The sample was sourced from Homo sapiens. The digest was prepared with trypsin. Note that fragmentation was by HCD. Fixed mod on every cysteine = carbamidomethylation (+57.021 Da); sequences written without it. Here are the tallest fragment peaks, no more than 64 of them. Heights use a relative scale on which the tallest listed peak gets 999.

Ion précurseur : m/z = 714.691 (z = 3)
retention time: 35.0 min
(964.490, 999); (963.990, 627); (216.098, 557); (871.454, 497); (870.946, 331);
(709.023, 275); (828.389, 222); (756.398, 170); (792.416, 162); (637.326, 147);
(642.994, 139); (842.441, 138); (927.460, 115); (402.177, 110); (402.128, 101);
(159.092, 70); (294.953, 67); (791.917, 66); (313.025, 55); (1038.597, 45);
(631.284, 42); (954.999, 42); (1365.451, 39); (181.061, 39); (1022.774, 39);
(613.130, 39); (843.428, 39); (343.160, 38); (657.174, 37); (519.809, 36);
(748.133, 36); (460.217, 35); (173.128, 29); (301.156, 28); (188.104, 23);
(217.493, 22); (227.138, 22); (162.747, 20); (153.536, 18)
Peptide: SQWGTAGSAEEPSPQAARLAK (confidence 90%)
Modified residues: none
Backbone bonds with an ion: 6 of 20
Source protein: Suppressor of cytokine signaling 2 (SOCS2, O14508)
Location: 18-38
Precursor neutral mass: 2141.051 Da
Peaks accounted for:
m/z 1038.60: y_10
m/z 519.81: y_10++
m/z 756.40: y_15++
m/z 791.92: y_16++
m/z 842.44: y_17++
m/z 870.95: y_18++
m/z 963.99: y_19++
m/z 642.99: y_19+++
m/z 216.10: b_2
m/z 402.18: b_3
m/z 631.28: b_6
m/z 955.00: y_19-H2O++
m/z 188.10: a_2
m/z 709.02: prec-NH3+++
m/z 159.09: imm W
m/z 871.45: y_18++ isotope
m/z 964.49: y_19++ isotope